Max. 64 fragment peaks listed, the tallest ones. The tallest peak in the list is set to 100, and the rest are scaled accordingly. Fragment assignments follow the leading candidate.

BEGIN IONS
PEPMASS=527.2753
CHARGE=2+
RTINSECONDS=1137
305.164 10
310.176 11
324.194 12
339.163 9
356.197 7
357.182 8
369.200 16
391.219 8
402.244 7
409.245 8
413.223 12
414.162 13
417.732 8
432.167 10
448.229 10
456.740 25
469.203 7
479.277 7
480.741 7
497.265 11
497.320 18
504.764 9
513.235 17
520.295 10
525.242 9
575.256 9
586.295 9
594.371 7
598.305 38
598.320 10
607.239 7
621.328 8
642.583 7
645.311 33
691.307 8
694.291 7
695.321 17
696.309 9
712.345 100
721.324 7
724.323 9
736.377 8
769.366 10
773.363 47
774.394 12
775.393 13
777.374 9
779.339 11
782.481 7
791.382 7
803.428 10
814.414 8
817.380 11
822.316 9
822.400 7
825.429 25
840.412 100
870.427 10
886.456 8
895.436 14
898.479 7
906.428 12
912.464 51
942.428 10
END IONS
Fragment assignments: 324.194 b3-H2O, 369.200 y3, 413.223 y7++, 448.229 y8-NH3++, 456.740 y8++, 497.265 y4, 598.305 y5, 695.321 y6-NH3, 712.345 y6, 822.400 b7, 825.429 y7, 895.436 y8-NH3, 912.464 y8
Putative IDs:
- (ac)-VSLNTQHGR (99%)
Intensity explained: 35% | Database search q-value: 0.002 | Precursor neutral mass: 1052.536 Da

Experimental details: The biological material was derived from Adineta vaga. The sample: material: whole animal soluble protein extract. Protein digestion was performed with trypsin. Data acquired on timsTOF Pro.